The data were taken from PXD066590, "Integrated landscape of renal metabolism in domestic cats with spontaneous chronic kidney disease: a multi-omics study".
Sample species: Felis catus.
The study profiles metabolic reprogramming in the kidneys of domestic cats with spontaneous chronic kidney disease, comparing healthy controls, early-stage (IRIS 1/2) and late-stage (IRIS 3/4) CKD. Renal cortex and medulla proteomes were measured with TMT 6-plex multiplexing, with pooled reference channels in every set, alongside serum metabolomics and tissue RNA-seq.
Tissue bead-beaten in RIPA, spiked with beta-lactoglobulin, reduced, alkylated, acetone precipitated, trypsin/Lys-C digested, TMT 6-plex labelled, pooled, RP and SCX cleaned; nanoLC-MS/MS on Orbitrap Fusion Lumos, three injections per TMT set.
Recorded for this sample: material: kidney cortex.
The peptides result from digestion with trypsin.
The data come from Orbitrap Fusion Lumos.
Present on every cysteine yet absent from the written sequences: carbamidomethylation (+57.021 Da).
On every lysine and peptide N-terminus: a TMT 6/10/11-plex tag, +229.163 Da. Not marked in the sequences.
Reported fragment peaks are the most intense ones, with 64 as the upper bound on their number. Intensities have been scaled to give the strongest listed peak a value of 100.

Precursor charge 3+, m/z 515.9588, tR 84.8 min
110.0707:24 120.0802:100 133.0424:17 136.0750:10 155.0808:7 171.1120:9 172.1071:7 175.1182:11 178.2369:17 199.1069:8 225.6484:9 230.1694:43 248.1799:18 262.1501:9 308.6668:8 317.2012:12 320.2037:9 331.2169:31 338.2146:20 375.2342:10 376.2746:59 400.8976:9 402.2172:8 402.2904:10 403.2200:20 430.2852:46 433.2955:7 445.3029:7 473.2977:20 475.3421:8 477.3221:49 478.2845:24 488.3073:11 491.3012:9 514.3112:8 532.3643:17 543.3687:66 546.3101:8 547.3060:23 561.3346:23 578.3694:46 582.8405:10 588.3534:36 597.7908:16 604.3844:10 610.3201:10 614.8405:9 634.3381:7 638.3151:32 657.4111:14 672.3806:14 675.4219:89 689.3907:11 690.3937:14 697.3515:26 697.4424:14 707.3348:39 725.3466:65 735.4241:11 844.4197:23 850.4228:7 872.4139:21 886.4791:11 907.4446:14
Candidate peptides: {"SLLPGCQSVISR": "99%"}
Calculated mass: 1544.8548 Da | Precursor error: -0.1 ppm | Protein: Metallo-beta-lactamase domain-containing protein (ETHE1, A0ABI7Z1N7) | Organism: Felis catus | Observed mass: 1544.855 Da
Peak labels:
543.3687	b3
430.2852	b2
230.1694	whole tag
561.3346	y5
133.0424	immonium C(cam)
697.4424	b5
317.2012	b1
175.1182	y1
689.3907	y6
375.2342	y3
402.2904	a2
262.1501	y2